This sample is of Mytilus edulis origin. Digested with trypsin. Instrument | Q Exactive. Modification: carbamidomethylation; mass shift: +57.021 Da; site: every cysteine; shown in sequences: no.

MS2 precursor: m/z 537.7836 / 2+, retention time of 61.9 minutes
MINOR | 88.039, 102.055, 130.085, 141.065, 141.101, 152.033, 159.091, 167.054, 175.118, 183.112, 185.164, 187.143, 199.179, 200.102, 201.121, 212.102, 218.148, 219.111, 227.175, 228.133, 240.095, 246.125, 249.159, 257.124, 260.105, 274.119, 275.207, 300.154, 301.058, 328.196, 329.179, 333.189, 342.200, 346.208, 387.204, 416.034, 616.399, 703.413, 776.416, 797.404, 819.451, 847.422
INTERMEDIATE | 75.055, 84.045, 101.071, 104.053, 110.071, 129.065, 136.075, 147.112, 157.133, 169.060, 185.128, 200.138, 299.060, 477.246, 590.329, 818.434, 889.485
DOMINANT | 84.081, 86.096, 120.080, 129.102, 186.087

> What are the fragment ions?
immonium Q-NH3 84.045; immonium K-NH3 84.081; immonium L/I 86.096; immonium D 88.039; immonium Q 101.071; immonium M 104.053; y1-H2O 129.102; y1-NH3 130.085; y1 147.112; b2-NH3 169.060; b2 186.087; internal-LL-CO 199.179; internal-QA 200.102; y2-H2O 200.138; y2-NH3 201.121; y2 218.148; internal-LL 227.175; b3-NH3 240.095; b3 257.124; internal-MQ 260.105; internal-ADL 300.154; y3-H2O 328.196; y3-NH3 329.179; internal-DLL 342.200; y3 346.208; y4 477.246; y5 590.329; y6 703.413; y7 818.434; y8 889.485

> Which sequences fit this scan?
GQADLLMQAK [99%]

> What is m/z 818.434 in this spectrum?
The m/z 818.434 peak is y7, meaning the last 7 residues (DLLMQAK), charge 1+.

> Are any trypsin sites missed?
It has none.

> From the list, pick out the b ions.
b2 and b3.

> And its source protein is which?
Phosphoinositide phospholipase C (MEDL_67255, A0A8S3VD46), residues 796 to 805.